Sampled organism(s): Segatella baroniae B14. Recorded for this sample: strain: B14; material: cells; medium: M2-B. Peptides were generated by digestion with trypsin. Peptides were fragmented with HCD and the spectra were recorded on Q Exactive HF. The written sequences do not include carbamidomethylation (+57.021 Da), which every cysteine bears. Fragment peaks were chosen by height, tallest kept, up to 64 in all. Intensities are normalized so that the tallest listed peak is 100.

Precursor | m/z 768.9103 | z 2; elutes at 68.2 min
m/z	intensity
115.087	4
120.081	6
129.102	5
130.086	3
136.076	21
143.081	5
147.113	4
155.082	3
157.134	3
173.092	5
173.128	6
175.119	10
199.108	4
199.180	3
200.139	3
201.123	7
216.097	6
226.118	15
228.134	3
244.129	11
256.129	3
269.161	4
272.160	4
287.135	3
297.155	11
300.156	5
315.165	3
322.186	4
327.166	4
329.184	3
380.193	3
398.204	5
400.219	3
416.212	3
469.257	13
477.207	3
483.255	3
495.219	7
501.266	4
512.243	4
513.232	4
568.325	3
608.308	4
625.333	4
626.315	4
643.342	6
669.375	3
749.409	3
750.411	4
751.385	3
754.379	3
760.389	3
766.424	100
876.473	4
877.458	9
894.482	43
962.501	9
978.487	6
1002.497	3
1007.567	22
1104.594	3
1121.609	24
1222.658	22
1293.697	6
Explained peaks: 175.119 y1; 322.186 y2; 469.257 y3; 568.325 y4; 669.375 y5; 766.424 y6; 894.482 y7; 1007.567 y8; 1121.609 y9; 1222.658 y10; 1293.697 y11; 143.081 b2; 244.129 b3; 315.165 b4; 416.212 b5; 643.342 b7; 876.473 y7-H2O; 877.458 y7-NH3; 226.118 b3-H2O; 297.155 b4-H2O; 398.204 b5-H2O; 512.243 b6-H2O; 513.232 b6-NH3; 625.333 b7-H2O; 626.315 b7-NH3; 754.379 b8-NH3; 115.087 a2; 155.082 internal-AT-H2O; 173.092 internal-AT; 173.128 internal-TV-CO; 199.108 internal-PT; 200.139 internal-NL-CO; 201.123 internal-TV; 216.097 internal-TN; 228.134 internal-NL; 287.135 internal-ATN; 327.166 internal-QPT; 329.184 internal-TNL; 400.219 internal-ATNL; 120.081 immonium F
Putative IDs:
1. AATATNLQPTVFFR, likely, 75%